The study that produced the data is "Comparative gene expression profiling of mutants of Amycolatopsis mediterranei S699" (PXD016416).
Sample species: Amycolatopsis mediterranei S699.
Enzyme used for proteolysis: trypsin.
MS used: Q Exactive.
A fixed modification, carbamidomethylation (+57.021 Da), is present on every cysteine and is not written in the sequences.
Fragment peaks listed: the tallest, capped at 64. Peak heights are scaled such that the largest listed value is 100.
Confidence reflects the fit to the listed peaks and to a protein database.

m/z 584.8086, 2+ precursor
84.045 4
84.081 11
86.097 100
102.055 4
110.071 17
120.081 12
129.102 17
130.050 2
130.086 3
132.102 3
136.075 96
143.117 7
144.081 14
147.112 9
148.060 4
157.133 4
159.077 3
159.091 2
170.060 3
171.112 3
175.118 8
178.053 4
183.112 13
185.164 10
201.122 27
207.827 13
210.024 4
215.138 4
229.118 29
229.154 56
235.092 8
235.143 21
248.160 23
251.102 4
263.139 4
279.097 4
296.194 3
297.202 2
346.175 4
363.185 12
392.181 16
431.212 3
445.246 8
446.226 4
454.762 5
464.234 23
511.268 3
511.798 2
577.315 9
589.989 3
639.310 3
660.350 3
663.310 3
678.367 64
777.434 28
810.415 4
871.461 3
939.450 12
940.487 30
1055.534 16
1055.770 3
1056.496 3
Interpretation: LDYVTITDTK 99%
Modified residues: none; Formula: C52H85N11O19; Theoretical neutral mass: 1167.6023 Da; Precursor error: +0.3 ppm; Share of listed intensity explained: 68%; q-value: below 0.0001; Species: Amycolatopsis mediterranei; Observed mass: 1167.603 Da; Residues the ladder does not order: none
Peaks accounted for:
mz,ion
86.10,Imm-L/I
136.08,Imm-Y
678.37,y6
940.49,y8
229.12,b2
777.43,y7
201.12,a2
464.23,y4
248.16,y2
235.14,internal YV-CO
129.10,y1-H2O
392.18,b3
1055.53,y9
363.19,y3
84.08,Imm-K-NH3
147.11,y1
577.32,y5
263.14,internal YV
251.10,internal DY-CO
215.14,internal TI
446.23,y4-H2O
279.10,internal DY
660.35,y6-H2O
130.09,y1-NH3
431.21,internal TITD